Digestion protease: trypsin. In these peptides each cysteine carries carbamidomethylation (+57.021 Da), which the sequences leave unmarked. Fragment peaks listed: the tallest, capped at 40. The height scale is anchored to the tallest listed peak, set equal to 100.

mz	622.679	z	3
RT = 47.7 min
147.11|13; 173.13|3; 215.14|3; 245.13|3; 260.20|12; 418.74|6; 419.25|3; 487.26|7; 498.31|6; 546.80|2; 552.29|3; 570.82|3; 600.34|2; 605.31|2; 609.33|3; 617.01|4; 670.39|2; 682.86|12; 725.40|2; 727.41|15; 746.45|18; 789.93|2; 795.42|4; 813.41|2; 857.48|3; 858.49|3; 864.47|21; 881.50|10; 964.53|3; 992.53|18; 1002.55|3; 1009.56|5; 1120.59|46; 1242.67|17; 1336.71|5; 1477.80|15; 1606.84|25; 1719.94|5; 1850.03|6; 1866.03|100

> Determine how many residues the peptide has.
Residue count: 16.

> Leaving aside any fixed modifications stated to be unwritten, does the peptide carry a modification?
Modifications to report: none.

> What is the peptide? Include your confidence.
RLLDTAGHQQPFLELK [very strong]

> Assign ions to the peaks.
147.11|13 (y1); 173.13|3 (?); 215.14|3 (?); 245.13|3 (int(PF)); 260.20|12 (y2); 418.74|6 (?); 419.25|3 (?); 487.26|7 (int(PFLE)); 498.31|6 (b4); 546.80|2 (?); 552.29|3 (b10-NH3++); 570.82|3 (?); 600.34|2 (int(PFLEL)); 605.31|2 (?); 609.33|3 (b11++); 617.01|4 (prec-NH3+++); 670.39|2 (b6); 682.86|12 (b12++); 725.40|2 (?); 727.41|15 (b7); 746.45|18 (y6); 789.93|2 (y14-H2O++); 795.42|4 (b14-NH3++); 813.41|2 (?); 857.48|3 (y7-NH3); 858.49|3 (?); 864.47|21 (b8); 881.50|10 (?); 964.53|3 (a9); 992.53|18 (b9); 1002.55|3 (?); 1009.56|5 (?); 1120.59|46 (b10); 1242.67|17 (?); 1336.71|5 (?); 1477.80|15 (b13); 1606.84|25 (b14); 1719.94|5 (b15); 1850.03|6 (?); 1866.03|100 (prec)

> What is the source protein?
Inhibin beta E chain (INHBE, P58166), residues 207 to 222.

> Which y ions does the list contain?
y1, y2 and y6.

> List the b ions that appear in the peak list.
b4, b6, b7, b8, b9, b10, b11, b12, b13, b14 and b15.

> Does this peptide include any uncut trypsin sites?
Missed sites: 1, after R1.